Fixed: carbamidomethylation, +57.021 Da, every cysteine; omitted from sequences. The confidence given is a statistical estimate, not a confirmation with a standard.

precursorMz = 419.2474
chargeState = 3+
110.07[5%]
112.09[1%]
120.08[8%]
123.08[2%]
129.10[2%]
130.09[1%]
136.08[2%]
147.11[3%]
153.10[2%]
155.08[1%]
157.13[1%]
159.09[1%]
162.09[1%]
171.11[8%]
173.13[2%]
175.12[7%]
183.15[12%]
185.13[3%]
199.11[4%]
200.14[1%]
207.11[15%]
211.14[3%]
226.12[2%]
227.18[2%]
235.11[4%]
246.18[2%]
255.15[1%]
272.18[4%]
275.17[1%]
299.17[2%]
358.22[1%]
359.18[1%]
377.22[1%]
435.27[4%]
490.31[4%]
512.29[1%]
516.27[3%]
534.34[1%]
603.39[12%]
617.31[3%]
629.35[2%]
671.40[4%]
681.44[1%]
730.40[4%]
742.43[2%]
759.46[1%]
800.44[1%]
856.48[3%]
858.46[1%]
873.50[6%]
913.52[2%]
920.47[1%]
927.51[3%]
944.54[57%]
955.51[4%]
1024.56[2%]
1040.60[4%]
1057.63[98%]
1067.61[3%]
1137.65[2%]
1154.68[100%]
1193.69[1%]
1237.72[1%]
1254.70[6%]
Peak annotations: 175.12 (y1 +R) | 759.46 (y5) | 873.50 (y6 +N) | 944.54 (y7 +A) | 1057.63 (y8 +L) | 1154.68 (y9 +P) | 199.11 (b2 +TP) | 359.18 (y2-H2O) | 516.27 (y3-NH3) | 629.35 (y4-NH3) | 742.43 (y5-NH3) | 856.48 (y6-NH3) | 927.51 (y7-NH3) | 1040.60 (y8-NH3) | 1137.65 (y9-NH3) | 171.11 (a2) | 157.13 (internal LA-CO) | 183.15 (internal PL-CO) | 185.13 (internal LA) | 211.14 (internal PL) | 227.18 (internal LI) | 299.17 (internal LAN) | 112.09 (imm. R-NH3) | 159.09 (imm. W)
Best hit: TPLANLIRW[Oxidation]R (moderate)
Neutral mass: 1254.720 Da

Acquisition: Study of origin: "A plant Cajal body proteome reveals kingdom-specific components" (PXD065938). Sample: Nicotiana benthamiana. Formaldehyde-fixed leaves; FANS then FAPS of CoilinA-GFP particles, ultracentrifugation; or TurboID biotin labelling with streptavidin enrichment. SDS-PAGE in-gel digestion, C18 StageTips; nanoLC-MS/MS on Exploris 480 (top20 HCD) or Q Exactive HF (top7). Conditions of this sample: material: leaf nuclear fractions and isolated Cajal bodies; extract: fluorescence-activated sorted nuclei and particles, crosslink reversed; method: label-free, Orbitrap Exploris 480, top20 HCD; pooled peak list. Protein cleavage by trypsin. Where isotope peaks gave a fragment's charge, it was converted to its singly charged m/z.